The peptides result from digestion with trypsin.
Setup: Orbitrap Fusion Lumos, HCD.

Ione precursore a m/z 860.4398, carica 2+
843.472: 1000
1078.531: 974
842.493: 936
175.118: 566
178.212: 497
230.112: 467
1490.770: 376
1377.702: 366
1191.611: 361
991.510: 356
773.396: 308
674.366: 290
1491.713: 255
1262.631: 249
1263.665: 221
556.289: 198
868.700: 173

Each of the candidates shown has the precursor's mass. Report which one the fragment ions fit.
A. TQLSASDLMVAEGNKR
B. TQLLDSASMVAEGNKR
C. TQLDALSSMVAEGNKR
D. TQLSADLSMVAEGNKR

The peptide is TQLDALSSMVAEGNKR (C). Matched b and y fragment ions: 6 for A, 7 for B, 10 for C and 7 for D.

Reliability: confident
Matched peaks: y10+ = 1078.53, y1+ = 175.12, b2+ = 230.11, y14+ = 1490.77, y13+ = 1377.70, y11+ = 1191.61, y9+ = 991.51, b15++ = 773.40, y6+ = 674.37, y12+ = 1262.63